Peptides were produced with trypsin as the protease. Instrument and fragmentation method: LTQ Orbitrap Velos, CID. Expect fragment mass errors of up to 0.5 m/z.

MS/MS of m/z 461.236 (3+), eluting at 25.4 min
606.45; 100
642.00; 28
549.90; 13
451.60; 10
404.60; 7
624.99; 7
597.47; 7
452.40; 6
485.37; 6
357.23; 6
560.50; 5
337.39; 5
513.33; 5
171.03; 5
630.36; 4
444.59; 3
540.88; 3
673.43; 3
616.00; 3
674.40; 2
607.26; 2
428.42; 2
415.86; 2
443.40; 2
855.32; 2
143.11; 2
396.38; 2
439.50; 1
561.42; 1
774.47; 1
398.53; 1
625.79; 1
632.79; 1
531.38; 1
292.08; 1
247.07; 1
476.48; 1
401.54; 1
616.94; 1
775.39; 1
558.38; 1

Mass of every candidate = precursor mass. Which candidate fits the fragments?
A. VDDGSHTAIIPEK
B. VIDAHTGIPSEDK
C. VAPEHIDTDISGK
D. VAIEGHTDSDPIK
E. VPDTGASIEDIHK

Answer D: VAIEGHTDSDPIK.

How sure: 99%
Peaks accounted for: 171.03 -> b2 | 357.23 -> y3 | 428.42 -> y12+++ | 485.37 -> y9++ | 513.33 -> b10++ | 540.88 -> y10-H2O++ | 549.90 -> y10++ | 606.45 -> y11++ | 642.00 -> y12++